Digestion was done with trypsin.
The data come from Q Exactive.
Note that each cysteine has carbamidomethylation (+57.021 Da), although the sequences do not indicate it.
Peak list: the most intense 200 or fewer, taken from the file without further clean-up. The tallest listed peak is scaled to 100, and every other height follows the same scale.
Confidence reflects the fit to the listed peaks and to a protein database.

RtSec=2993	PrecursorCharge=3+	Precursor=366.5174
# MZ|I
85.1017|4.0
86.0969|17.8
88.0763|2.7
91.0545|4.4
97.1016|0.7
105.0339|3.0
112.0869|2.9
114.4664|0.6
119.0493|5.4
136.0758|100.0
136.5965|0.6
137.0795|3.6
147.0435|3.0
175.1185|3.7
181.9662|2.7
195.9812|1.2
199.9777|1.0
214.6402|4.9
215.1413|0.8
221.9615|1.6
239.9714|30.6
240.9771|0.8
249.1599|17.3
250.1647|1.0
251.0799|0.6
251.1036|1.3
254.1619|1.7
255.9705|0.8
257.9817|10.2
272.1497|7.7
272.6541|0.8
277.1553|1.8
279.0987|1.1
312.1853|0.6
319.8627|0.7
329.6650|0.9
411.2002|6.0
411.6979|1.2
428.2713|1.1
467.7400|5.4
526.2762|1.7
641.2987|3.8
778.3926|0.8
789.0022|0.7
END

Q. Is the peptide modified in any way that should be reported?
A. The answer is no.

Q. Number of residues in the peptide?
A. The peptide is 8 residues long.

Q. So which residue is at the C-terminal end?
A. R = arginine.

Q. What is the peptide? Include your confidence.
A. YLYDDRPR
Reliability: 99%
Not ruled out: n/a

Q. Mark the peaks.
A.
mz,ion
86.0969,imm L/I
112.0869,imm R-NH3
136.0758,imm Y
137.0795,imm Y 13C
175.1185,y1+
214.6402,y3++
215.1413,y3++ 13C
249.1599,a2+
250.1647,a2+ 13C
251.1036,int YD-CO
254.1619,y2-H2O+
272.1497,y4++
272.6541,y4++ 13C
277.1553,b2+
279.0987,int YD
329.6650,y5++
411.2002,y6++
411.6979,y6++ 13C
428.2713,y3+
467.7400,y7++
526.2762,y4-NH3+
641.2987,y5-NH3+